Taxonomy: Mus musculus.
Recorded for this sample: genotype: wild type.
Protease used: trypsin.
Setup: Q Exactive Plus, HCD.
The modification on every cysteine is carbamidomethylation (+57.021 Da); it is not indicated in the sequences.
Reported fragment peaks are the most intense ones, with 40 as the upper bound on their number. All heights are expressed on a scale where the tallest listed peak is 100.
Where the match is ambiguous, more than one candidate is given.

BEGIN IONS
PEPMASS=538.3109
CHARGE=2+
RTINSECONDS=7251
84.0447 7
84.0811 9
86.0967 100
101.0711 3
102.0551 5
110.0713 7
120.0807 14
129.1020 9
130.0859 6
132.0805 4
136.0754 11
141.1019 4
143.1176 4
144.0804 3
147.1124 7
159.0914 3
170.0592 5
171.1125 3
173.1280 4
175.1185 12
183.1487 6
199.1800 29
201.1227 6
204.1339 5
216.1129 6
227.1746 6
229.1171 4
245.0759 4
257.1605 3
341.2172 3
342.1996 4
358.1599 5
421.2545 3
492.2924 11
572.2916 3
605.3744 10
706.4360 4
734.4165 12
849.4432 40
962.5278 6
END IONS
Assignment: LLDELAFVR (0.99)
Modifications: none; Calculated monoisotopic mass: 1074.6073 Da; Precursor error: -0.1 ppm; Explained intensity: 72%; Source protein: Alpha-internexin (Ina, P46660); Location: 220-228; Neutral mass: 1074.607 Da
Fragment assignments: {"imm. E-H2O": 84.0447, "imm. L/I": 86.0967, "imm. E": 102.0551, "imm. F": 120.0807, "y1": 175.1185, "a2": 199.1800, "int(LD-CO)": 201.1227, "b2": 227.1746, "int(LD)": 229.1171, "int(DE)": 245.0759, "y2-NH3": 257.1605, "b3": 342.1996, "int(LDE)": 358.1599, "y3": 421.2545, "y4": 492.2924, "y5": 605.3744, "y6": 734.4165, "y7": 849.4432, "y8": 962.5278}